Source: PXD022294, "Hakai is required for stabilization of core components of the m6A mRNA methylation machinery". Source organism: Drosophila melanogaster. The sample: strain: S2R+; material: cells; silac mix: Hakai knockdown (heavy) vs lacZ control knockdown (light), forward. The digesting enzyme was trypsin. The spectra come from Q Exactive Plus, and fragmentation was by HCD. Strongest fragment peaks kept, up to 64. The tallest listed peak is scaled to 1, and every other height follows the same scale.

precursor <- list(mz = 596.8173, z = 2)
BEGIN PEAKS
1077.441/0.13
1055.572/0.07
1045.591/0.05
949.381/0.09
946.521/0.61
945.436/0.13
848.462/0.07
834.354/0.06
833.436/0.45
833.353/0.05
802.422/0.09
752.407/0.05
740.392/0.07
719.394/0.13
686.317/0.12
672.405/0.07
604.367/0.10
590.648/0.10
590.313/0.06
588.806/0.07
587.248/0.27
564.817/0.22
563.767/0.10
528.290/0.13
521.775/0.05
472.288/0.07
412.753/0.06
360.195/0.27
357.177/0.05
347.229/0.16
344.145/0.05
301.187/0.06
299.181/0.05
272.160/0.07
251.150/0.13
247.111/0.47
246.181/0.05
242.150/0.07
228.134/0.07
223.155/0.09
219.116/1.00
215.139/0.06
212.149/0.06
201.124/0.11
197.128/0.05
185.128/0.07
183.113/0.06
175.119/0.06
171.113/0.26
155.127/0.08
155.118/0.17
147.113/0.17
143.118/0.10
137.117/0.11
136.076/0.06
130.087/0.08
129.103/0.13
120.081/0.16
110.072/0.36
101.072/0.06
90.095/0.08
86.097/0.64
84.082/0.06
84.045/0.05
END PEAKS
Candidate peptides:
1) M[Oxidation]VLNDSAVTVK, probability 0.99
Modified residues: oxidation on M1 | Monoisotopic mass: 1191.6169 Da | Error: +2.6 ppm | Intensity explained: 58% | Bonds covered: 8 of 10 | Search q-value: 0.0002 | Measured neutral mass: 1191.620 Da | Stretches of unproven order: S6-V8
Peak annotations: 147.113 -> y1, 246.181 -> y2, 347.229 -> y3, 604.367 -> y6, 719.394 -> y7, 833.436 -> y8, 946.521 -> y9, 1045.591 -> y10, 247.111 -> b2, 360.195 -> b3, 129.103 -> y1-H2O, 130.087 -> y1-NH3, 183.113 -> b2-CH4SO, 219.116 -> a2, 564.817 -> parent-CH4SO²⁺, 143.118 -> int(AV-CO), 171.113 -> int(AV), 201.124 -> int(VT), 228.134 -> int(LN), 272.160 -> int(AVT), 84.082 -> imm K-NH3, 86.097 -> imm L/I